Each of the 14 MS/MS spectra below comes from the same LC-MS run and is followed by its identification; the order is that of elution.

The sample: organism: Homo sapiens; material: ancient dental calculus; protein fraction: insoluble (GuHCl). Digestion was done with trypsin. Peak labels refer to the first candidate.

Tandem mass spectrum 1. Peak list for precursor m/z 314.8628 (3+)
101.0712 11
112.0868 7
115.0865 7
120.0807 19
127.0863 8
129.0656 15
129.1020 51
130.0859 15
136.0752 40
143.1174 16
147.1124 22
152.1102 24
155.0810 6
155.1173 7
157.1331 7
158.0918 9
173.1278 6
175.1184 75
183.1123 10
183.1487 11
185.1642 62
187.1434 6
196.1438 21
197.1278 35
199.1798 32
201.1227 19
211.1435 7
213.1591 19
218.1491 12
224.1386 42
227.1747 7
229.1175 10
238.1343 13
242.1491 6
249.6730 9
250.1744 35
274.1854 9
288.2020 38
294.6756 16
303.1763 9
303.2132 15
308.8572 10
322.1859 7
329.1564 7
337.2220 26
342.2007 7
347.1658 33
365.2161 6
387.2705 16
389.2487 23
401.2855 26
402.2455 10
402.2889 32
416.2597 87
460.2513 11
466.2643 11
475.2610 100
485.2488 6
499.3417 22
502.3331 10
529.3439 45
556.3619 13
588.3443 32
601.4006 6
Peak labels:
  475.2610 y4
  129.1020 y1-H2O
  224.1386 b2-H2O
  588.3443 y5
  337.2220 b3-H2O
  152.1102 y2^2
  147.1124 y1
  294.6756 y5^2
  303.2132 y2
  130.0859 y1-NH3
  238.1343 y4^2
  101.0712 a1
  308.8572 p-H2O^3
  329.1564 int(GDR)
  112.0868 R-NH3 immonium
  242.1491 b2
Call: QLIIGDRK
Confidence in the match: 98%
Backbone bonds with an ion: 5 of 7
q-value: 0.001
Order not shown by the fragments: Q1-L2, G5-D6

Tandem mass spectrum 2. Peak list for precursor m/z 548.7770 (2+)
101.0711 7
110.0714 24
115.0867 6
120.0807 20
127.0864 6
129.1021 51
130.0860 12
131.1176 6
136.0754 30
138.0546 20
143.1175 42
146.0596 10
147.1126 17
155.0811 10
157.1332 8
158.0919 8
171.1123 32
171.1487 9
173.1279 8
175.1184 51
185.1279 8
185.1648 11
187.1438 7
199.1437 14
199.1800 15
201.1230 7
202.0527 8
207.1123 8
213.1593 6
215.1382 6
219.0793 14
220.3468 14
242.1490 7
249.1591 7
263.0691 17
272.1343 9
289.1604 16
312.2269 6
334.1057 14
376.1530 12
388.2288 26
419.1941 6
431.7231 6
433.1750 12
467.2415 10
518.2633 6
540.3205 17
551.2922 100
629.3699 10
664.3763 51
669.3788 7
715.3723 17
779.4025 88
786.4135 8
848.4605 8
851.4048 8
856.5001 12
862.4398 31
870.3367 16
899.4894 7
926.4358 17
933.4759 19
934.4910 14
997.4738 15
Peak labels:
  551.2922 y4
  779.4025 y6
  664.3763 y5
  175.1184 y1
  143.1175 a2
  171.1123 b2
  862.4398 y7-CH4SO
  136.0754 Y immonium
  388.2288 y3
  933.4759 y8-CH4SO
  926.4358 y7
  263.0691 int(M(ox)D)
  289.1604 y2
  997.4738 y8
  219.0793 int(AM(ox))
  334.1057 int(AM(ox)D)
  376.1530 int(M(ox)DI)
  433.1750 b4
  272.1343 y2-NH3
  158.0919 y1-NH3
Call: VAM(ox)DIYVNR
Confidence in the match: 99%
Backbone bonds with an ion: 8 of 8
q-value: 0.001
Order not shown by the fragments: none

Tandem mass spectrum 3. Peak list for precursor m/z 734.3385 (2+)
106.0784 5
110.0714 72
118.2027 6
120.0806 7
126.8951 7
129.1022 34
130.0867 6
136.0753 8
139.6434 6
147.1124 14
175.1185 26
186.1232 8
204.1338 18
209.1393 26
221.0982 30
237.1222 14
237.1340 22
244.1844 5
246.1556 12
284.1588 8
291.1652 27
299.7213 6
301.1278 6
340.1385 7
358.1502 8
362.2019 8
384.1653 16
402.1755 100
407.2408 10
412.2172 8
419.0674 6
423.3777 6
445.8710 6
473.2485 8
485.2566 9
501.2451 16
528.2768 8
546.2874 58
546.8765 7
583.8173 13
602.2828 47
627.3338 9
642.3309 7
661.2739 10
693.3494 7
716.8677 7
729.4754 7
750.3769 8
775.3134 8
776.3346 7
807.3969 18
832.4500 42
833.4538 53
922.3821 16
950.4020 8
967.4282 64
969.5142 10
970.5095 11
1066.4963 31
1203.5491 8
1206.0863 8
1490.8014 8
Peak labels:
  402.1755 b3
  110.0714 H immonium
  967.4282 y10
  546.2874 y6
  602.2828 y12^2
  129.1022 y1-H2O
  1066.4963 y11
  291.1652 y3
  209.1393 int(HV-CO)
  237.1340 int(HV)
  807.3969 y9
  204.1338 y2
  384.1653 b3-H2O
  501.2451 b4
  922.3821 b8
  147.1124 y1
  237.1222 a2
  661.2739 b5
  775.3134 b7
  1203.5491 y12
  362.2019 y4
  473.2485 a4
  750.3769 y8
  136.0753 Y immonium
  950.4020 y10-NH3
  528.2768 y6-H2O
  186.1232 y2-H2O
  693.3494 y7
  120.0806 F immonium
  301.1278 int(YH)
  130.0867 y1-NH3
Call: TYHVC(cam)GGFPSASGK
Confidence in the match: 99%
Backbone bonds with an ion: 11 of 13
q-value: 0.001
Order not shown by the fragments: T1-Y2, P9-S10

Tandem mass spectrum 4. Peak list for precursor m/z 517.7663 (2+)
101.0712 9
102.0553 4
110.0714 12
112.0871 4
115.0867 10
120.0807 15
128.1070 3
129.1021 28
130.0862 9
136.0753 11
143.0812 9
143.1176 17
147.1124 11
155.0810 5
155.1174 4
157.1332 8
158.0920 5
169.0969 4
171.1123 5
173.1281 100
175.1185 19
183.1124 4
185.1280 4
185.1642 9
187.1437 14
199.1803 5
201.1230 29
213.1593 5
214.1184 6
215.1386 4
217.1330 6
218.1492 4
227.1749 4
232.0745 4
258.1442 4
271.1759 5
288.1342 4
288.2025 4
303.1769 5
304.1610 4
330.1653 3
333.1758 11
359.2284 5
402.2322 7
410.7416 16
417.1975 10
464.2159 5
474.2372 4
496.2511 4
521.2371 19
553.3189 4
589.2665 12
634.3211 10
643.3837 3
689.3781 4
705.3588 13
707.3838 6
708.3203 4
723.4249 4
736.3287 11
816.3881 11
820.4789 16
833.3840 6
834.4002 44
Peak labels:
  173.1281 a2
  834.4002 y8
  201.1230 b2
  129.1021 y1-H2O
  521.2371 y5
  143.1176 int(LG-CO)
  705.3588 y7
  147.1124 y1
  816.3881 y8-H2O
  333.1758 y3
  634.3211 y6
  130.0862 y1-NH3
  157.1332 int(AL-CO)
  171.1123 int(LG)
  464.2159 y4
  185.1280 int(AL)
  102.0553 E immonium
  183.1124 b2-H2O
  258.1442 y2-H2O
  330.1653 b3
Call: TVEALGMGEK
Confidence in the match: 90%
Backbone bonds with an ion: 7 of 9
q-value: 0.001
Order not shown by the fragments: T1-V2, G8-E9

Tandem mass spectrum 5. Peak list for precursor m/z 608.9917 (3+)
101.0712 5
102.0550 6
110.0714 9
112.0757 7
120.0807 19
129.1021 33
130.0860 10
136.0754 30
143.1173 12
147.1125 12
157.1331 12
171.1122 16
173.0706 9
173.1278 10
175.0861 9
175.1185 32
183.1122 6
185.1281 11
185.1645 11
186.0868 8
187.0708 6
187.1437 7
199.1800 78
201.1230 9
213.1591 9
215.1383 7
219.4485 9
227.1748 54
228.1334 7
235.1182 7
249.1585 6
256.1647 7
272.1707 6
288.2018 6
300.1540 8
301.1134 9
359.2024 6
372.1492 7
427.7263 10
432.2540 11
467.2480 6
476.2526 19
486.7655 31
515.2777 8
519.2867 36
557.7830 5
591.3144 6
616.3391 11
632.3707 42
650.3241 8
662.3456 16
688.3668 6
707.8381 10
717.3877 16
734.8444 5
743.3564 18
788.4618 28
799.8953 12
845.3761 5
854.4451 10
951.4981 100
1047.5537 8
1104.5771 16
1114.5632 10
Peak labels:
  951.4981 y9
  199.1800 a2
  227.1748 b2
  175.1185 y1
  136.0754 Y immonium
  476.2526 y9^2
  743.3564 y14^2
  717.3877 y7
  799.8953 y15^2
  157.1331 int(LA-CO)
  185.1281 int(LA)
  616.3391 y6
  854.4451 y8
  427.7263 y8^2
  707.8381 y13^2
  1114.5632 y10
  110.0714 H immonium
  301.1134 int(DAN)
  300.1540 int(LAD)
  650.3241 y12^2
  186.0868 int(AN)
  235.1182 int(PH)
  372.1492 int(ADAN)
  467.2480 y9-H2O^2
  187.0708 int(AD)
  272.1707 y2
  359.2024 y3
  557.7830 y10^2
  734.8444 y14-NH3^2
Call: ILLADANYPHTTGVSPR
Confidence in the match: 99%
Backbone bonds with an ion: 12 of 16
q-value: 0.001
Order not shown by the fragments: A6-N7, T12-V14

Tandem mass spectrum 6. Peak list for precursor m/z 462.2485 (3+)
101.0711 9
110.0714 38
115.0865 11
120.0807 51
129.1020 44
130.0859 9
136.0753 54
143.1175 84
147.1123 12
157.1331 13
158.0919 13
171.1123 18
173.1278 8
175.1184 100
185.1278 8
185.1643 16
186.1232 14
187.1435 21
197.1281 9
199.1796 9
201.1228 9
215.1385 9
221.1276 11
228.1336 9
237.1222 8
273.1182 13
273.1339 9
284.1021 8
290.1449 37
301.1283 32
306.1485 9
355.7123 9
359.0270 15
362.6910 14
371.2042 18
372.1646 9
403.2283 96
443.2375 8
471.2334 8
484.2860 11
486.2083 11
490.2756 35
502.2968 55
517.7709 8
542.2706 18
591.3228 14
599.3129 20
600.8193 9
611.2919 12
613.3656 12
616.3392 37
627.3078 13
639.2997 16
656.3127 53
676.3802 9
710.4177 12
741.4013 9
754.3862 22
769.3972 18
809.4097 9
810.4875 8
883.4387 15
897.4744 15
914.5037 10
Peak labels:
  175.1184 y1
  403.2283 y3
  143.1175 a2
  502.2968 y4
  136.0753 Y immonium
  656.3127 b6
  110.0714 H immonium
  616.3392 y5
  290.1449 y2
  301.1283 int(YH)
  599.3129 y5-NH3
  542.2706 b5
  769.3972 b7
  171.1123 b2
  883.4387 b8
  897.4744 y8-NH3
  273.1182 y2-NH3
  158.0919 y1-NH3
  486.2083 int(YHAN)
  484.2860 y4-H2O
  914.5037 y8
  273.1339 int(YH-CO)
  741.4013 a7
  372.1646 int(YHA)
  228.1336 int(NI)
  443.2375 a4
  471.2334 b4
  517.7709 y9-NH3^2
Call: GLYHANINVLDR
Confidence in the match: 99%
Backbone bonds with an ion: 9 of 11
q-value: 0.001
Order not shown by the fragments: G1-L2, Y3-H4

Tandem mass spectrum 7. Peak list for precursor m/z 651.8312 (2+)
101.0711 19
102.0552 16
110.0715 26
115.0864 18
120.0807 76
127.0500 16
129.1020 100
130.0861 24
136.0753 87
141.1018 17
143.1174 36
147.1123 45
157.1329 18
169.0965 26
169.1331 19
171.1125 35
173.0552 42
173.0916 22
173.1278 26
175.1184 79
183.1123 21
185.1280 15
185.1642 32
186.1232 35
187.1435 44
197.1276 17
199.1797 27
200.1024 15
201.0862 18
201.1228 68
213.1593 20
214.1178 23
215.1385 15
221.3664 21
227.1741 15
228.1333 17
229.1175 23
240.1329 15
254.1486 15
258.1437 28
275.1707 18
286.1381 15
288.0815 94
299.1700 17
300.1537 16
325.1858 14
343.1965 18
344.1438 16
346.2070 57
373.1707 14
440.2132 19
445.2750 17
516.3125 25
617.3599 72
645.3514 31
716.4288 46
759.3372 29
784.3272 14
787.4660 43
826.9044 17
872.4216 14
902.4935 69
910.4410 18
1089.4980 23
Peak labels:
  129.1020 y1-H2O
  288.0815 b3
  617.3599 y6
  902.4935 y9
  346.2070 y3
  716.4288 y7
  147.1123 y1
  787.4660 y8
  173.0552 b2
  258.1437 y2-NH3
  516.3125 y5
  130.0861 y1-NH3
  101.0711 Q immonium
  275.1707 y2
  343.1965 int(AVTA)
  445.2750 y4
  299.1700 int(VAQ)
  344.1438 int(DDL)
  300.1537 int(LDA)
  286.1381 int(DAV)
Call: GDDLDAVTAVAQK
Confidence in the match: 99%
Backbone bonds with an ion: 11 of 12
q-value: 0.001
Order not shown by the fragments: G1-D2

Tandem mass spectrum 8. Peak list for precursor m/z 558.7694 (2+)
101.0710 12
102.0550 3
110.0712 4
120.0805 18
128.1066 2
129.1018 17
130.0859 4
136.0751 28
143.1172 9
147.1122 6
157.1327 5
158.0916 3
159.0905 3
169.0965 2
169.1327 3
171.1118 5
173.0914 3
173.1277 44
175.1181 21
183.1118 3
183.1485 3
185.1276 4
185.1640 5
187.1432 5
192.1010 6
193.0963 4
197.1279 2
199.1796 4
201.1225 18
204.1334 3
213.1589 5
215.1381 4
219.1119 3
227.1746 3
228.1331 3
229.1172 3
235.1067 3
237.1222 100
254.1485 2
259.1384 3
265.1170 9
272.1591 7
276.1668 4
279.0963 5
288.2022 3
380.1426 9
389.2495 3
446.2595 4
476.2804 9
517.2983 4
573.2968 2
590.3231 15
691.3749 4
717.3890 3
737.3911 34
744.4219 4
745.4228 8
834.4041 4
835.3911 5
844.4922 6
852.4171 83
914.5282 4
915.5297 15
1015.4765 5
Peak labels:
  237.1222 a2
  852.4171 y7
  173.1277 int(SL-CO)
  737.3911 y6
  136.0751 Y immonium
  175.1181 y1
  201.1225 int(SL)
  120.0805 F immonium
  590.3231 y5
  265.1170 b2
  476.2804 y4
  380.1426 b3
  279.0963 int(YD)
  1015.4765 y8
  835.3911 y7-NH3
  187.1432 int(LT-CO)
  215.1381 int(LT)
  276.1668 y2
  834.4041 y7-H2O
  389.2495 y3
  158.0916 y1-NH3
  183.1118 int(SL-H2O)
  259.1384 y2-NH3
  573.2968 y5-NH3
  197.1279 int(LT-H2O)
Call: TYDFNSLTR
Confidence in the match: 99%
Backbone bonds with an ion: 8 of 8
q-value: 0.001
Order not shown by the fragments: none

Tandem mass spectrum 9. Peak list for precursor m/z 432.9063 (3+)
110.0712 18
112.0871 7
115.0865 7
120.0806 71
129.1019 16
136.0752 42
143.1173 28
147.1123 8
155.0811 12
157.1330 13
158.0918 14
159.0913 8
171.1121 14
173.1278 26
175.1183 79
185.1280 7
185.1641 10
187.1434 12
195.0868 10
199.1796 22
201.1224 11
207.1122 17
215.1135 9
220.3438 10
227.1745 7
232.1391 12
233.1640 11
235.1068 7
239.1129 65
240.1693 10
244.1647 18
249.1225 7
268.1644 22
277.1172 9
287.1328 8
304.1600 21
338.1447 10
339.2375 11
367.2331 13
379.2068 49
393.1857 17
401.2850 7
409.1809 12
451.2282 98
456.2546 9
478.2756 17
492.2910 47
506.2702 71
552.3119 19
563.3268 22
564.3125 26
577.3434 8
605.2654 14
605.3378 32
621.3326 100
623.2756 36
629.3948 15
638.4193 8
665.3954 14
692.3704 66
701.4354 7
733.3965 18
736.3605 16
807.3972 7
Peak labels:
  621.3326 y5
  451.2282 y3
  175.1183 y1
  120.0806 F immonium
  506.2702 b5
  692.3704 y6
  239.1129 b2
  605.3378 b6
  143.1173 int(GL-CO)
  564.3125 y4
  268.1644 int(PGL)
  304.1600 y2
  110.0712 H immonium
  733.3965 b8
  478.2756 a5
  393.1857 b4
  171.1121 int(GL)
  158.0918 y1-NH3
  367.2331 int(PGLV)
  155.0811 int(PG)
  277.1172 int(FE)
  287.1328 y2-NH3
  577.3434 a6
  112.0871 R-NH3 immonium
  249.1225 int(FE-CO)
Call: THPGLVAGLFER
Confidence in the match: 99%
Backbone bonds with an ion: 9 of 11
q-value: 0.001
Order not shown by the fragments: T1-H2, P3-G4

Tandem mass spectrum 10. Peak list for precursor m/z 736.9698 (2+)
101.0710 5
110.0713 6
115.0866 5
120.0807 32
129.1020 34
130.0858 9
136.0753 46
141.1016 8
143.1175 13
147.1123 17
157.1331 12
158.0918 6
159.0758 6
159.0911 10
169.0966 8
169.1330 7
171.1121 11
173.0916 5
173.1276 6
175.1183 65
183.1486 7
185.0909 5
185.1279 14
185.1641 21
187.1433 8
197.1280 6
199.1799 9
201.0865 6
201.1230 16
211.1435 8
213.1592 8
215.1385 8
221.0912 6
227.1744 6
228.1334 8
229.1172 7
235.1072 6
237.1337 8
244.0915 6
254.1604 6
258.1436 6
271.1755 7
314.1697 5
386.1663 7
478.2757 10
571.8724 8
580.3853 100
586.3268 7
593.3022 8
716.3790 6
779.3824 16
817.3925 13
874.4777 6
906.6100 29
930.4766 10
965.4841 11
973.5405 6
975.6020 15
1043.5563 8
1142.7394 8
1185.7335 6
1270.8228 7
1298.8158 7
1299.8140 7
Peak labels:
  580.3853 y10^2
  175.1183 y1
  906.6100 y8
  975.6020 b9
  185.1279 b2
  157.1331 a2
  571.8724 y10-NH3^2
  1142.7394 y10-NH3
  1299.8140 b12+i
  271.1755 y2-NH3
  1298.8158 b12
  1270.8228 a12
  158.0918 y1-NH3
  1185.7335 b11
  314.1697 b3
Call: LAEPRPLVVPILR
Confidence in the match: 99%
Backbone bonds with an ion: 6 of 12
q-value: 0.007
Order not shown by the fragments: L1-A2, P4-R5, P6-V9, P10-I11

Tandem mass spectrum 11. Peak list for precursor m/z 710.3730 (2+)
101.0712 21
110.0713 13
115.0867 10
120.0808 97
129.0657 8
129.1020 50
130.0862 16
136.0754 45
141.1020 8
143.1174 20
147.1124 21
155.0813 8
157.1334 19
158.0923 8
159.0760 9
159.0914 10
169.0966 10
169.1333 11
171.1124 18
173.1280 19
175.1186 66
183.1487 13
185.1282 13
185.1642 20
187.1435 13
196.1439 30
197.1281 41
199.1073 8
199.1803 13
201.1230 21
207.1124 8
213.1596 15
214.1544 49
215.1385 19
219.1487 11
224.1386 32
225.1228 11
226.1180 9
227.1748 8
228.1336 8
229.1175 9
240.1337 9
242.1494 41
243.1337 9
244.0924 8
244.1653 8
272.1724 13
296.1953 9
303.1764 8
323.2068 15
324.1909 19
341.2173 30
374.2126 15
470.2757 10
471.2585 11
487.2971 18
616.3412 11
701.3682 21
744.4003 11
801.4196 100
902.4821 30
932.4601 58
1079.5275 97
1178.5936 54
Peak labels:
  801.4196 y7
  1079.5275 y9
  120.0808 F immonium
  175.1186 y1
  932.4601 y8
  1178.5936 y10
  214.1544 a2
  242.1494 b2
  224.1386 b2-H2O
  341.2173 b3
  701.3682 p-H2O^2
  101.0712 a1
  185.1642 int(LV-CO)
  215.1385 int(EI-CO)
  324.1909 b3-NH3
  157.1334 int(IA-CO)
  487.2971 y4
  213.1596 int(LV)
  323.2068 b3-H2O
  374.2126 y3
  185.1282 int(IA)
  471.2585 b4-NH3
  744.4003 y6
  616.3412 y5
  225.1228 b2-NH3
  470.2757 b4-H2O
  243.1337 int(EI)
  303.1764 y2
  158.0923 y1-NH3
Call: QLVFMGQEIAQR
Confidence in the match: 99%
Backbone bonds with an ion: 10 of 11
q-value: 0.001
Order not shown by the fragments: Q1-L2

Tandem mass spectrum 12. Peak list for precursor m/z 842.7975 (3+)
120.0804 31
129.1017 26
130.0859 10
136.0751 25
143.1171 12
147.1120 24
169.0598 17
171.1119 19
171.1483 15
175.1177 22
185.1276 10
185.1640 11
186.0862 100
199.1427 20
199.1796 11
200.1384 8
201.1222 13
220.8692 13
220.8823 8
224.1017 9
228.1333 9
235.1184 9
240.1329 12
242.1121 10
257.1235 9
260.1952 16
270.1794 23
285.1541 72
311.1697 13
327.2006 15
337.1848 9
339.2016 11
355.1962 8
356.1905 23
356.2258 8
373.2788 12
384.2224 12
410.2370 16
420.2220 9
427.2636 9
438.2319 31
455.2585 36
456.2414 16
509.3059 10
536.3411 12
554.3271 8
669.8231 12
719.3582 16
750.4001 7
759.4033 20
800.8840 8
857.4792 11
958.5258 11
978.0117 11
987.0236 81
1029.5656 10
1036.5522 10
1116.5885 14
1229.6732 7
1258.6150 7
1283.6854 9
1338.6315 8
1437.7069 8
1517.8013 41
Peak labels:
  186.0862 b2
  987.0236 y18^2
  285.1541 b3
  1517.8013 y13
  455.2585 b5
  120.0804 F immonium
  438.2319 b5-NH3
  129.1017 y1-H2O
  136.0751 Y immonium
  147.1120 y1
  270.1794 int(VVA)
  199.1427 int(VV)
  759.4033 y13^2
  171.1119 int(VA)
  169.0598 b2-NH3
  260.1952 y2
  456.2414 int(PGSIT)
  327.2006 int(QVV)
  171.1483 int(VV-CO)
  201.1222 int(SI)
  536.3411 y4
  373.2788 y3
  384.2224 b4
  143.1171 int(VA-CO)
  978.0117 y18-H2O^2
  130.0859 y1-NH3
  1036.5522 y19^2
  242.1121 int(PGS)
  427.2636 a5
  228.1333 int(QV)
  1283.6854 y11
  235.1184 int(PH)
  224.1017 int(PGS-H2O)
  355.1962 int(PGSI)
  200.1384 int(QV-CO)
  356.2258 a4
  554.3271 b6
  750.4001 y13-H2O^2
Call: GQVVAVPGSITPHTNFTGQVYILK
Confidence in the match: 90%
Backbone bonds with an ion: 11 of 23
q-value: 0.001
Order not shown by the fragments: G1-Q2, P7-T11, P12-H13, T14-V20

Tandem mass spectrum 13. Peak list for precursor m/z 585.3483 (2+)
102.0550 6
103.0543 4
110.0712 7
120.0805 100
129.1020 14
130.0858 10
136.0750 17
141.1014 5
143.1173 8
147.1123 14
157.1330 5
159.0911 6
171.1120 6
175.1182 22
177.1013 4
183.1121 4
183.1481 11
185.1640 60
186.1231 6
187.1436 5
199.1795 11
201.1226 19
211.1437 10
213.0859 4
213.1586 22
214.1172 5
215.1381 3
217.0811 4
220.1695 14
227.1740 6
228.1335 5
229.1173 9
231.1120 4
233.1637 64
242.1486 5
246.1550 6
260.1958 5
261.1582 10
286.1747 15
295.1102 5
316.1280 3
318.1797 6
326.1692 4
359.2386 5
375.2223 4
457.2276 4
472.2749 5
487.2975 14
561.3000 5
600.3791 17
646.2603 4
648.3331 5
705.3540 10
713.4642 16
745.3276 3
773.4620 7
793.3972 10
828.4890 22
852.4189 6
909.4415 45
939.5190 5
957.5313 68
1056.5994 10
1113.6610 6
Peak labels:
  957.5313 y8
  185.1640 a2
  828.4890 y7
  175.1182 y1
  213.1586 b2
  600.3791 y5
  713.4642 y6
  487.2975 y4
  1056.5994 y9
  246.1550 y2
  102.0550 E immonium
  359.2386 y3
  939.5190 y8-H2O
  457.2276 b4
Call: LVEDLLQLAR
Confidence in the match: 99%
Backbone bonds with an ion: 9 of 9
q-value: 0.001
Order not shown by the fragments: none

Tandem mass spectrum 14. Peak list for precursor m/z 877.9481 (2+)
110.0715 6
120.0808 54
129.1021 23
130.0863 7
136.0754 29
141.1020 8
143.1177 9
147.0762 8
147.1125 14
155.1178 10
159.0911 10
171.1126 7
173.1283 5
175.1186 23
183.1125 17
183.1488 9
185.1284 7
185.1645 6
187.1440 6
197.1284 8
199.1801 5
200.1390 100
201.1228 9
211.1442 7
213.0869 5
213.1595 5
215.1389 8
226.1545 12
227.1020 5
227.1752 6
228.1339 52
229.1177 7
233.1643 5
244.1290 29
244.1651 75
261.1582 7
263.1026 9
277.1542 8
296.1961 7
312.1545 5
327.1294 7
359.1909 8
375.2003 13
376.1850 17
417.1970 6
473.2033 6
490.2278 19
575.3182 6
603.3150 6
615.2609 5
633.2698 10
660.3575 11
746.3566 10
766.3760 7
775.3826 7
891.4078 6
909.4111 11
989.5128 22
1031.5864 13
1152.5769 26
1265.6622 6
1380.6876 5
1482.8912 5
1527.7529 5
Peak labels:
  200.1390 a2
  244.1651 y2
  120.0808 F immonium
  228.1339 b2
  136.0754 Y immonium
  1152.5769 y10
  129.1021 y1-H2O
  989.5128 y9
  490.2278 b4
  376.1850 int(IFD)
  147.1125 y1
  375.2003 b3
  226.1545 y2-H2O
  660.3575 y6
  201.1228 int(DL-CO)
  263.1026 int(FD)
  215.1389 int(LT)
  197.1284 int(LT-H2O)
  359.1909 y3
  277.1542 int(LY)
  775.3826 y7
  766.3760 b6
  229.1177 int(DL)
  261.1582 int(IF)
  130.0863 y1-NH3
  417.1970 int(LTDS)
  1265.6622 y11
  575.3182 a5
  473.2033 b4-NH3
  187.1440 int(LT-CO)
  603.3150 b5
  213.0869 int(DP)
  1380.6876 y12
  233.1643 int(IF-CO)
  1527.7529 y13
Call: NIFDLYLTDSTIDPK
Confidence in the match: 99%
Backbone bonds with an ion: 10 of 14
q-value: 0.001
Order not shown by the fragments: N1-I2, L7-T8, S10-I12